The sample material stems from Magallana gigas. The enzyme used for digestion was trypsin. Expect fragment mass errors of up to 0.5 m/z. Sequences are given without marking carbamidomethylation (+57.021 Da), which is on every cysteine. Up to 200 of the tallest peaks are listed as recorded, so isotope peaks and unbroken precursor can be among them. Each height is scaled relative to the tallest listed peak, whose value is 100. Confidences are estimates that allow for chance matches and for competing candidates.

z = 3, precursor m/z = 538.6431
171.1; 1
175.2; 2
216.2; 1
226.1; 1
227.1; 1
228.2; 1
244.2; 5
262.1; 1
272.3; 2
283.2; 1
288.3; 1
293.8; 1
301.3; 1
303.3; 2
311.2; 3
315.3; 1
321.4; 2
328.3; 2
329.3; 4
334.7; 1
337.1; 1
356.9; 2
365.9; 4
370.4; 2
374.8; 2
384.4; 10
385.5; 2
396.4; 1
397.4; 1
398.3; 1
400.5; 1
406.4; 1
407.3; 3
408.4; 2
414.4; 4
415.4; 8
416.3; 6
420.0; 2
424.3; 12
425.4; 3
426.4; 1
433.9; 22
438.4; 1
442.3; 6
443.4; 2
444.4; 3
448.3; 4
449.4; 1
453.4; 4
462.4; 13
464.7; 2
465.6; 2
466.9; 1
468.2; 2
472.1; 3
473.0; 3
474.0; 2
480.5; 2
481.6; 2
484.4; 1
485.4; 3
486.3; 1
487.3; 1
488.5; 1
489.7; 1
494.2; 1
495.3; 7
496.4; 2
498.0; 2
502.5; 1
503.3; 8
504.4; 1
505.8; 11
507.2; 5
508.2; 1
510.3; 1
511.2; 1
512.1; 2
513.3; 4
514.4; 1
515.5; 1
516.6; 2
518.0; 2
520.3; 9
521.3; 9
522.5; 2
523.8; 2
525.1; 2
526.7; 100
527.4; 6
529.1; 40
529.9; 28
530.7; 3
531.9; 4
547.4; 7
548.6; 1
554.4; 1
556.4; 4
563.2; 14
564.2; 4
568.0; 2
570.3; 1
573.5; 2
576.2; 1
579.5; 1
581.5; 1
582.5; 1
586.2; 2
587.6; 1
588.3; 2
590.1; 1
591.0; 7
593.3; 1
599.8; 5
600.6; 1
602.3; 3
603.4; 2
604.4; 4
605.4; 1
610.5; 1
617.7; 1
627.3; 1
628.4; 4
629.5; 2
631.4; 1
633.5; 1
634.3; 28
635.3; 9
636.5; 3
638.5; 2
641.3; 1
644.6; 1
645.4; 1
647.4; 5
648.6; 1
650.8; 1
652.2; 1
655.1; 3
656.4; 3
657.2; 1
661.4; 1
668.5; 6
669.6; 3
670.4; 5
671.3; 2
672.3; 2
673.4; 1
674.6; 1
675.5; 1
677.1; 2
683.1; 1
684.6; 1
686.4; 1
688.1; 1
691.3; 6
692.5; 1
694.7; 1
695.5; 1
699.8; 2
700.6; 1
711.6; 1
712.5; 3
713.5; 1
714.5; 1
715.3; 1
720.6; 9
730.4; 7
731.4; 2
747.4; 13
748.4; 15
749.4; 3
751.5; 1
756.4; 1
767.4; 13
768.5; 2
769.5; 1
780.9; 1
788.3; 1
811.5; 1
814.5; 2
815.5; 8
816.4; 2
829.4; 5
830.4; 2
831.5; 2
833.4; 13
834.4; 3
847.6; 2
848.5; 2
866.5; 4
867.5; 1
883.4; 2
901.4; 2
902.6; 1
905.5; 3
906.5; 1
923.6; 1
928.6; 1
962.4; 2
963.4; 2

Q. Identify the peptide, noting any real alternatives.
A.
* ALRPMVVVGSTSLQR, 99%

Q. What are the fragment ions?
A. y2 +QR at 303.3; y4 +SL at 503.3; y5 +T at 604.4; y6 +S at 691.3; y7 +G at 748.4; y8++ +V at 424.3; b6 at 668.5; b7 +V at 767.4; b7++ at 384.4; b8 +V at 866.5; b8++ at 433.9; b9++ +G at 462.4; b10++ +S at 505.8; b14++ at 720.6; y8-H2O++ at 415.4; y4 isotope at 504.4; y5 isotope at 605.4; b6 isotope at 669.6; y6 isotope at 692.5; b7 isotope at 768.5; b8 isotope at 867.5

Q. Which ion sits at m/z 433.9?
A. mz=433.9; ion=b8++; description=the first 8 residues (ALRPMVVV), charge 2+

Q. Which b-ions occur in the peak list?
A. b6, b7, b8, b9, b10 and b14.